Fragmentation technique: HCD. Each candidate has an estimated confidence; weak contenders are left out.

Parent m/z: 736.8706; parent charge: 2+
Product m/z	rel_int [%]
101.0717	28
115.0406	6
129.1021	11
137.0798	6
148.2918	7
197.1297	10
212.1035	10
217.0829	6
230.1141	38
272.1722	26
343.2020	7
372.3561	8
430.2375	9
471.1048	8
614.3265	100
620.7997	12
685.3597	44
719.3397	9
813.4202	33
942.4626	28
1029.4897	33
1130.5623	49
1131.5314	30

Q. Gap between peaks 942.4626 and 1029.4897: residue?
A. Between the peaks lies a gap of 87.0271, matching serine (S), for which the residue mass is 87.0320.

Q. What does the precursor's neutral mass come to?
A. The value is 1471.727 Da, the product of (m/z − 1.00728) and 2.

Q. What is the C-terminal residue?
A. R, arginine.

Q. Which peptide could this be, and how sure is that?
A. LTQTSEQAPSSAPR (secure, 99%)

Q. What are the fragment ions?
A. 101.0717 [imm Q] | 197.1297 [b2-H2O] | 212.1035 [int TQ-H2O] | 217.0829 [int SE] | 230.1141 [int TQ] | 272.1722 [y2] | 343.2020 [b3] | 430.2375 [y4] | 614.3265 [y6] | 620.7997 [y12-H2O^2] | 685.3597 [y7] | 813.4202 [y8] | 942.4626 [y9] | 1029.4897 [y10] | 1130.5623 [y11]

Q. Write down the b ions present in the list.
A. b3.